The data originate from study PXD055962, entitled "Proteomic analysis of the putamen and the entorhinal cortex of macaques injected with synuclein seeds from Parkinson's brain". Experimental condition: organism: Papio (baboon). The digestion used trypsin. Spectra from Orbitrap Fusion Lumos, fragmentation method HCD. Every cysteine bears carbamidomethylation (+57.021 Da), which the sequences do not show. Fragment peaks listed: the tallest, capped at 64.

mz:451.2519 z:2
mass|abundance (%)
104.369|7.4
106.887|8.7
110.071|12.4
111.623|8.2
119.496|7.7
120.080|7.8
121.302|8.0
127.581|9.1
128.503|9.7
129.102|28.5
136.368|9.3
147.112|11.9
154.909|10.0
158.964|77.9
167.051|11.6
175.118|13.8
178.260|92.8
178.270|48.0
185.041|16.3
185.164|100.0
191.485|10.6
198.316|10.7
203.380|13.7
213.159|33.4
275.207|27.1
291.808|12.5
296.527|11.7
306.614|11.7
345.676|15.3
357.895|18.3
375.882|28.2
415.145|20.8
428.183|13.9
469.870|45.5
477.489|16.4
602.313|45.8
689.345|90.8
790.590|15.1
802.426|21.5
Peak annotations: 147.112 = y1, 275.207 = y2, 602.313 = y5, 689.345 = y6, 802.426 = y7, 213.159 = b2, 129.102 = y1-H2O, 185.164 = a2, 415.145 = int SPDD
Call: VLSPDDKK
Posterior probability: 0.98
Mods: none; Bond coverage: 5 of 7; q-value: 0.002; Protein: Hemoglobin subunit alpha (HBA, P63111); Residues the ladder does not order: P4-D6